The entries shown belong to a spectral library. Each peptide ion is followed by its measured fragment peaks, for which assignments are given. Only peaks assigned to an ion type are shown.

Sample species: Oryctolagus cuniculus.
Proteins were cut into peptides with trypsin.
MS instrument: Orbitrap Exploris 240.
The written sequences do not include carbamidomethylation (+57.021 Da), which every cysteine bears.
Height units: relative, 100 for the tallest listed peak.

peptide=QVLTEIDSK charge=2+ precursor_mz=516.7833
129.102	100	y1-H2O
130.086	31	y1-NH3
147.113	50	y1
200.140	37	a2
210.124	16	b2-H2O
234.145	48	y2
349.172	20	y3
462.256	16	y4
692.349	30	y6
805.426	32	y7
Assignment confidence: very strong, 99%

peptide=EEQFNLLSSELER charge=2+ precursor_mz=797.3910
120.081	100	Imm-F
175.119	58	y1
369.138	21	b3-H2O
720.355	48	y6
833.439	39	y7
946.532	20	y8
1060.569	30	y9
1207.638	23	y10
Assignment confidence: very strong, 99%

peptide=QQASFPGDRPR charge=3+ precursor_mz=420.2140
112.087	14	Imm-R-NH3
120.081	100	Imm-F
155.082	12	internal PG
175.119	45	y1
214.640	35	y3 2+
239.114	15	b2-H2O
240.099	24	b2-NH3
272.171	17	y2
340.678	31	y6-NH3 2+
349.191	65	y6 2+
414.212	25	prec-H2O 3+
422.725	18	y7 2+
428.274	10	y3
466.240	27	y8 2+
501.760	32	y9 2+
557.277	11	y10-NH3 2+
583.293	19	y5-NH3
680.346	29	y6-NH3
697.375	26	y6
Assignment confidence: very strong, 99%